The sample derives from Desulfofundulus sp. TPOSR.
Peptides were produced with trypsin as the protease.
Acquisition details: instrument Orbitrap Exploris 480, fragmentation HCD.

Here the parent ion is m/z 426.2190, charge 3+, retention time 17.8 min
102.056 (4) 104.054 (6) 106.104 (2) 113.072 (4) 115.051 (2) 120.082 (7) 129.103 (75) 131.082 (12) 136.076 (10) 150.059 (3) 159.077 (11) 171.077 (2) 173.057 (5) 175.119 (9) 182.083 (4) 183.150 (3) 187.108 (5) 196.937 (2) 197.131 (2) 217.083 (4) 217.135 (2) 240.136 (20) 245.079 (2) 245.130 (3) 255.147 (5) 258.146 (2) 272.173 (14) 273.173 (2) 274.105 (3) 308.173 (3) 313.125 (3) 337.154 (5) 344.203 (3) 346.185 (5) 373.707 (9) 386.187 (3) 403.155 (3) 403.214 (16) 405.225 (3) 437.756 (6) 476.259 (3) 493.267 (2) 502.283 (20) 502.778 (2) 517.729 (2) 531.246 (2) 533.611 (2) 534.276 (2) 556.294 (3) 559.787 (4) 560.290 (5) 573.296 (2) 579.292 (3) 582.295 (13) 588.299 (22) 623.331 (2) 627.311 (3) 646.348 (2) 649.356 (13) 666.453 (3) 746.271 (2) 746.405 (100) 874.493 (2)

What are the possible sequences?
TGDEKPFVMPR (confident)

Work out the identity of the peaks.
{"102.06": "immonium E", "104.05": "immonium M", "120.08": "immonium F", "131.08": "a2+", "159.08": "b2+", "173.06": "internal GD", "175.12": "y1+", "217.08": "internal DE-CO", "217.14": "internal PF-CO", "240.14": "internal EK-H2O", "245.08": "internal DE", "245.13": "internal PF", "255.15": "y2-NH3+", "258.15": "internal EK", "272.17": "y2+", "274.11": "b3+", "373.71": "y6++", "386.19": "y3-NH3+", "403.21": "y3+", "437.76": "y7++", "493.27": "y8-H2O++", "502.28": "y4+", "531.25": "b5+", "559.79": "y9++", "560.29": "y9++ 13C", "579.29": "y10-H2O++", "588.30": "y10++", "649.36": "y5+", "746.41": "y6+", "874.49": "y7+"}

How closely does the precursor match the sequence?
Computed m/z 426.2167, giving +5.5 ppm error.